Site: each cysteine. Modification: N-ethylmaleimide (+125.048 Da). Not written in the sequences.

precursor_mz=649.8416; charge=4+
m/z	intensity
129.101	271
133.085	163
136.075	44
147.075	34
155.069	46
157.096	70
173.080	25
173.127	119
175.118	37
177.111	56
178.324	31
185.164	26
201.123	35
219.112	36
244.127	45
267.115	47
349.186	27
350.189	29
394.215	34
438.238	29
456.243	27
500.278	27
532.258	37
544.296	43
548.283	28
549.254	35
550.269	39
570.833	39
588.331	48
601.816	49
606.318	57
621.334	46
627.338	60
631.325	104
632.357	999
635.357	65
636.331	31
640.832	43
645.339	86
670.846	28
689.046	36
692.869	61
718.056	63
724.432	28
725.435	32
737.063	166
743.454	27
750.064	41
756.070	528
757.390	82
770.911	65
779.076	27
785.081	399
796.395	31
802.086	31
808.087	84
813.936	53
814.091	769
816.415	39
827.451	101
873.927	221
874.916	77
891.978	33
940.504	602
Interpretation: GVSSGGSGKPGVLEDETQLPAWLRR
Estimated confidence: very high
Modifications: none
Molecular formula: C112H182N34O37
Calculated mass: 2595.3405 Da
Stretches of unproven order: G1-V2, G8-K9, G11-V12, T17-R24
Ion assignments:
- 129.101: a2
- 157.096: b2
- 175.118: y1
- 244.127: b3
- 570.833: y9++
- 627.338: y16+++
- 635.357: y10++
- 645.339: p-H2O++++
- 689.046: y18+++
- 692.869: y11++
- 718.056: y19+++
- 737.063: y20+++
- 756.070: y21+++
- 757.390: y12++
- 785.081: y22+++
- 796.395: b10-H2O
- 808.087: b24+++
- 813.936: y13++
- 814.091: y23+++
- 891.978: y15++
- 940.504: y16++

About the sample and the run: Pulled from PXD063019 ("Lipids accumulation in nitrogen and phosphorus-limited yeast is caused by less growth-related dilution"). Species in the dataset: Yarrowia lipolytica and Rhodotorula toruloides. Recorded for this sample: strain: IFO0880; material: cells; method: label-free data-dependent acquisition, Orbitrap Fusion Lumos. Cleaved with trypsin. Acquired with HCD fragmentation.